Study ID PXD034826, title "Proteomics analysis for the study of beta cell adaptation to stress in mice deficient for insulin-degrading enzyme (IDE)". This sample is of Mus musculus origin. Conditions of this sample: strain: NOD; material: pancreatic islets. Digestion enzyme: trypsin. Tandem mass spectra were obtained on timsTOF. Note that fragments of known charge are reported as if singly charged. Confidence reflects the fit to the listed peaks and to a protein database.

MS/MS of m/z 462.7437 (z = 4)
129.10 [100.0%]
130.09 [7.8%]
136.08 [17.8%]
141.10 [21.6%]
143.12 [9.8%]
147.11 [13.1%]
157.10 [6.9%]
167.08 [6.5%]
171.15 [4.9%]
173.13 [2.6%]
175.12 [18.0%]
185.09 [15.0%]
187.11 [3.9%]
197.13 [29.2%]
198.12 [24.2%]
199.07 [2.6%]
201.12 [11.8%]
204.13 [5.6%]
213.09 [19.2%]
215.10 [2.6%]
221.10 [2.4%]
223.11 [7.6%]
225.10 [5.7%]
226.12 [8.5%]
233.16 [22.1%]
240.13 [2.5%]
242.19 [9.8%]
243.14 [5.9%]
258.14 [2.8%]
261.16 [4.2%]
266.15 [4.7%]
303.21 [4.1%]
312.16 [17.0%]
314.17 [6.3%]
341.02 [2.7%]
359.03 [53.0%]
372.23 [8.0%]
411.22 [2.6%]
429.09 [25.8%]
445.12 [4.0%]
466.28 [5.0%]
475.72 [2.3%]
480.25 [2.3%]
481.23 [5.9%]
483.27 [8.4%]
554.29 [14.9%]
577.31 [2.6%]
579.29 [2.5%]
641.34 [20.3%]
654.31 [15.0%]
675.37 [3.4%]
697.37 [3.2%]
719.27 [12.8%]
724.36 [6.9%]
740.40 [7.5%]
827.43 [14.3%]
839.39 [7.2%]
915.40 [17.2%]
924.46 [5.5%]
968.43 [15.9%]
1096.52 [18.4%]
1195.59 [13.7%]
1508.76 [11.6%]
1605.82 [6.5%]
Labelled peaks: 136.08 imm Y; 175.12 y1+; 226.12 b2-NH3+; 243.14 b2+; 303.21 y2+; 312.16 PDV internal; 314.17 DVV internal; 411.22 PDVV internal; 466.28 y3+; 475.72 y7-H2O++; 554.29 b5+; 577.31 y4-H2O+; 697.37 y11++; 724.36 y5+; 839.39 y6+; 968.43 y7+; 1096.52 y8+; 1195.59 y9+; 1508.76 y12+; 1605.82 y13+
Suggested sequence: [Carbamidomethyl]-GKPDVVVKEDEEYKR
Certainty: more likely than not
Observed mass: 1846.946 Da